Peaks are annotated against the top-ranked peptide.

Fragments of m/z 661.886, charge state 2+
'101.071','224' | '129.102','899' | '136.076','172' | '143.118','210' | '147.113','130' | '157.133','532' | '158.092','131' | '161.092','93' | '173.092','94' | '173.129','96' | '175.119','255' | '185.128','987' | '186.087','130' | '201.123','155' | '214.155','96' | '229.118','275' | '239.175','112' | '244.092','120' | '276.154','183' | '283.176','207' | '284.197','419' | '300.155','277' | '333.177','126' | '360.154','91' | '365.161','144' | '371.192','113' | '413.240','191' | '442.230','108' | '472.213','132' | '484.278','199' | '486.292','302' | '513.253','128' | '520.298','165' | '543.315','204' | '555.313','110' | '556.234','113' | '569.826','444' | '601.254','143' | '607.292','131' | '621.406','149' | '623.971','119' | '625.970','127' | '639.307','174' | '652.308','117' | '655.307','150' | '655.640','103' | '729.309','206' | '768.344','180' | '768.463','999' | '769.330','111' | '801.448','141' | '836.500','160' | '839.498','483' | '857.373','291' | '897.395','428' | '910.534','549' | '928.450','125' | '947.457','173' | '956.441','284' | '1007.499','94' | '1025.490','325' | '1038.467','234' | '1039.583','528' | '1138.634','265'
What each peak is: 333.177 y3; 543.315 y5; 768.463 y7; 839.498 y8; 910.534 y9; 1039.583 y10; 520.298 y10^2+; 1138.634 y11; 569.826 y11^2+; 185.128 b2; 284.197 b3; 413.240 b4; 484.278 b5; 555.313 b6; 157.133 a2; 201.123 int. VE-CO; 229.118 int. VE; 300.155 int. VEA; 371.192 int. VEAA
Proposed peptides:
#1 ALVEAAPKPIKEG, probability 99%
PTMs: none
Formula: C60H103N15O18
Calculated mass: 1321.7606 Da
Cleavages seen: 7 of 12
Measured neutral mass: 1321.757 Da
Order taken from the database: A1-L2, P7-K8, P9-I10, K11-G13

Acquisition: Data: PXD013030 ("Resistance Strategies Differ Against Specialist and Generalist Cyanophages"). Conditions of this sample: organism: Synechococcus; treatment: cyanophage infection. Proteins were cut into peptides with trypsin. Setup: Q Exactive, HCD.